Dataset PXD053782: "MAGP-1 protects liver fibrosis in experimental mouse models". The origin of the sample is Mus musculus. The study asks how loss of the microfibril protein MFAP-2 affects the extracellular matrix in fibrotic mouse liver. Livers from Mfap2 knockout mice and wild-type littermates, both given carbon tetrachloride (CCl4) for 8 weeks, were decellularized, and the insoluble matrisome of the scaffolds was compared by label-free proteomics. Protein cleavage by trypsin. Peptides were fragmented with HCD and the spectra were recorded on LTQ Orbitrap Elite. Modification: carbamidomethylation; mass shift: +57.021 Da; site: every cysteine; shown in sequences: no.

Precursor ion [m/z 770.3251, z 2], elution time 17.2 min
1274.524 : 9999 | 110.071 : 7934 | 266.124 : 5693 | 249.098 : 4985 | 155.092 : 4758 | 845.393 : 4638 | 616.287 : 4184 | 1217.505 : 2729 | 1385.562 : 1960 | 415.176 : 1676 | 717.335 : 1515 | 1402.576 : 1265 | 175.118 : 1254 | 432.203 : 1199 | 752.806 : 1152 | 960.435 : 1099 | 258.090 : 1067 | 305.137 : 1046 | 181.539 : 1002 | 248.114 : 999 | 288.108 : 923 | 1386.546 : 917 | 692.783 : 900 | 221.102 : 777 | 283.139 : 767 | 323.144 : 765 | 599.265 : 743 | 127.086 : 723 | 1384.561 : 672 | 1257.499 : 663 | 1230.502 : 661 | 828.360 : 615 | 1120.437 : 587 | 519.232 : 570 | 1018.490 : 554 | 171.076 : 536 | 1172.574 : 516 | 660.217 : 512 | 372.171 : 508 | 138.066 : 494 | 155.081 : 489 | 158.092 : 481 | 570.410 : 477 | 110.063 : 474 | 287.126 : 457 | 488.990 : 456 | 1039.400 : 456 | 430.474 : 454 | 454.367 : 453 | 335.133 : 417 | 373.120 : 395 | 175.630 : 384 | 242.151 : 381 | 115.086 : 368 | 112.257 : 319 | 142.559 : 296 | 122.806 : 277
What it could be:
#1 HQGPCDQTPSPCR [0.99]
Precursor mass error: +0.1 ppm
Source protein: Agrin (Agrn, A2ASQ1)
Protein positions: 352-364
Observed mass: 1538.636 Da
Fragment ions:
1274.524 : 9999 y11 | 110.071 : 7934 imm H | 266.124 : 5693 b2 | 249.098 : 4985 b2-NH3 | 155.092 : 4758 unassigned | 845.393 : 4638 y7 | 616.287 : 4184 y5 | 1217.505 : 2729 y10 | 1385.562 : 1960 y12-NH3 | 415.176 : 1676 y3-NH3 | 717.335 : 1515 y6 | 1402.576 : 1265 y12 | 175.118 : 1254 y1 | 432.203 : 1199 y3 | 752.806 : 1152 unassigned | 960.435 : 1099 unassigned | 258.090 : 1067 internal PC | 305.137 : 1046 b3-H2O | 181.539 : 1002 unassigned | 248.114 : 999 b2-H2O | 288.108 : 923 unassigned | 1386.546 : 917 unassigned | 692.783 : 900 y12-H2O++ | 221.102 : 777 unassigned | 283.139 : 767 internal QGP | 323.144 : 765 b3 | 599.265 : 743 y5-NH3 | 127.086 : 723 internal GP-CO | 1384.561 : 672 y12-H2O | 1257.499 : 663 y11-NH3 | 1230.502 : 661 unassigned | 828.360 : 615 y7-NH3 | 1120.437 : 587 y9 | 519.232 : 570 y4 | 1018.490 : 554 unassigned | 171.076 : 536 unassigned | 1172.574 : 516 unassigned | 660.217 : 512 unassigned | 372.171 : 508 unassigned | 138.066 : 494 unassigned | 155.081 : 489 internal GP | 158.092 : 481 y1-NH3 | 570.410 : 477 unassigned | 110.063 : 474 unassigned | 287.126 : 457 unassigned | 488.990 : 456 unassigned | 1039.400 : 456 unassigned | 430.474 : 454 unassigned | 454.367 : 453 unassigned | 335.133 : 417 unassigned | 373.120 : 395 unassigned | 175.630 : 384 unassigned | 242.151 : 381 unassigned | 115.086 : 368 unassigned | 112.257 : 319 unassigned | 142.559 : 296 unassigned | 122.806 : 277 unassigned